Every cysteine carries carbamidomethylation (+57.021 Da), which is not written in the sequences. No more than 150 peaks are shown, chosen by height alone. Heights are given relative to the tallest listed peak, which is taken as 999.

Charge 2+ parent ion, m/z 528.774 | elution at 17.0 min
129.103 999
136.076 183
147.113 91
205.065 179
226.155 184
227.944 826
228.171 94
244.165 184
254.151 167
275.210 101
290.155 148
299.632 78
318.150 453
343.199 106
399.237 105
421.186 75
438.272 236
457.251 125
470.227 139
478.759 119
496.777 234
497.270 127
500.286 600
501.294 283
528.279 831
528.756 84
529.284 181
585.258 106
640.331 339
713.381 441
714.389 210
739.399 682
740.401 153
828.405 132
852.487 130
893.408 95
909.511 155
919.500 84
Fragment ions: 129.103 [y1-H2O]; 136.076 [imm. Y]; 147.113 [y1]; 205.065 [b2]; 254.151 [b3-CH4SO]; 275.210 [y2]; 290.155 [a3]; 318.150 [b3]; 438.272 [y3]; 496.777 [p-CH4SO(2+)]; 640.331 [y5]; 739.399 [y6]; 740.401 [y6 13C]; 852.487 [y7]; 893.408 [b8-NH3]; 909.511 [y8]
Best candidate: M[+15.9949]GIVSDYKK
Chance of being right: 0.99
Theoretical neutral mass: 1055.5321 Da
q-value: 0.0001
Source protein: Ubiquitin-like modifier-activating enzyme 5 (Uba5, Q8VE47)
Taxon: Mus musculus
Neutral mass: 1055.533 Da
Order not fixed by the main ion series: S5-D6

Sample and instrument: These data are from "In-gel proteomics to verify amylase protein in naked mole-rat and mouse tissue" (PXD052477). Organisms in this study: Mus musculus and Heterocephalus glaber. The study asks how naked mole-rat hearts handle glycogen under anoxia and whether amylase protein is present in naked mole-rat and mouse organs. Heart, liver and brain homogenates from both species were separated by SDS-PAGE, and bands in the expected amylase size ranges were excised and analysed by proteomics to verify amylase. Recorded for this sample: extract: in-gel tryptic digest. The protein sample was treated with trypsin for digestion. Peptides were fragmented with HCD and the spectra were recorded on Orbitrap Exploris 480.